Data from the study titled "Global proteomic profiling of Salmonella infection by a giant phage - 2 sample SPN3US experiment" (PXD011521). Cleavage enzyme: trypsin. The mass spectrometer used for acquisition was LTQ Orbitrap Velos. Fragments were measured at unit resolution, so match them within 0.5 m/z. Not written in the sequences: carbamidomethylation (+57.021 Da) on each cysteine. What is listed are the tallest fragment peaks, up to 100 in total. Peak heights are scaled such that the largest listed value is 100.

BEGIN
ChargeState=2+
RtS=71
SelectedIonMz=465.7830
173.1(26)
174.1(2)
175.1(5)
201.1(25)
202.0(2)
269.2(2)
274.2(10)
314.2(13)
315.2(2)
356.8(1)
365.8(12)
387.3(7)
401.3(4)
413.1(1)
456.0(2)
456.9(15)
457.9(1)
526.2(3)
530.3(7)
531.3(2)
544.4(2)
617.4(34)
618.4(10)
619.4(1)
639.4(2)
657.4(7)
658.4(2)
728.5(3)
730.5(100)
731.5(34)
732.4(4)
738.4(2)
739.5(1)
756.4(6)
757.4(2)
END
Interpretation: SILSE(+14.02)LVR
Assignment confidence: high
Lower-ranked matches: none in contention
PTMs: methylation on E5 | Molecular formula: C41H75N11O13 | Calculated mass: 929.5546 Da | Mass error: -3.4 ppm | Backbone bonds with an ion: 6 of 7 | Observed mass: 929.551 Da | Order taken from the database: S1-I2
Assignments:
* 173.1 = a(2)
* 175.1 = y(1)
* 201.1 = b(2)
* 274.2 = y(2)
* 314.2 = b(3)
* 365.8 = y(6)++
* 387.3 = y(3)
* 401.3 = b(4)
* 456.9 = parent-H2O++
* 526.2 = b(5)-H2O
* 530.3 = y(4)
* 531.3 = y(4) iso1
* 544.4 = b(5)
* 617.4 = y(5)
* 618.4 = y(5) iso1
* 639.4 = b(6)-H2O
* 657.4 = b(6)
* 658.4 = b(6) iso1
* 728.5 = a(7)
* 730.5 = y(6)
* 731.5 = y(6) iso1
* 738.4 = b(7)-H2O
* 739.5 = b(7)-H2O iso1
* 756.4 = b(7)
* 757.4 = b(7) iso1